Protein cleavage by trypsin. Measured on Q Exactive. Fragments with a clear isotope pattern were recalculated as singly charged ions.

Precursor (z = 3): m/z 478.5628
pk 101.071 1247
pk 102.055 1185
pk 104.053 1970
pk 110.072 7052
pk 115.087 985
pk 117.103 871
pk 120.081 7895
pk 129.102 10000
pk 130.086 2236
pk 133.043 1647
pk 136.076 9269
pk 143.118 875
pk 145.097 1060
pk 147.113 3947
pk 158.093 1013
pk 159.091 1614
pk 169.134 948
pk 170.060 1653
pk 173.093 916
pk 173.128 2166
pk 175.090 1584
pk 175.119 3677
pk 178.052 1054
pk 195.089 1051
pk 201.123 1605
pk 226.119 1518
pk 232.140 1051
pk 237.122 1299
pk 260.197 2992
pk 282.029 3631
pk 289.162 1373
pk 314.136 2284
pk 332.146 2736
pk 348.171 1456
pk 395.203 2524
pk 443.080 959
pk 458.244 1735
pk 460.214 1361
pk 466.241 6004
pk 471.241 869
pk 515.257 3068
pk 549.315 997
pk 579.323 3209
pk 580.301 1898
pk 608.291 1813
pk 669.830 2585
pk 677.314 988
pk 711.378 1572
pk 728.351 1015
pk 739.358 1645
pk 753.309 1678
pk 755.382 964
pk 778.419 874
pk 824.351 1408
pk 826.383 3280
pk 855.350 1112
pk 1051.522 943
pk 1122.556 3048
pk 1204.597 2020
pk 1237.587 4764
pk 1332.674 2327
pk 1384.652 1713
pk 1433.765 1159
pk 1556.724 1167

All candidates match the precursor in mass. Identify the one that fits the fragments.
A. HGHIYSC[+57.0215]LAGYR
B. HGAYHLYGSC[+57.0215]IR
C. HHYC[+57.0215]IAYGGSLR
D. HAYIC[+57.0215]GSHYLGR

Candidate A. Counting the matched b and y ions gives 11 for A, 2 for B, 1 for C and 3 for D.

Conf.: near certain, 99%
Ions assigned:
  110.07 imm. H
  133.04 imm. C(cam)
  136.08 imm. Y
  158.09 y(1)-NH3
  175.12 y(1)
  195.09 b(2)
  314.14 b(3)-H2O
  332.15 b(3)
  348.17 b(6)²⁺
  395.20 y(3)
  466.24 y(4)
  579.32 y(5)
  580.30 a(5)
  608.29 b(5)
  677.31 b(6)-H2O
  739.36 y(6)
  826.38 y(7)
  855.35 b(7)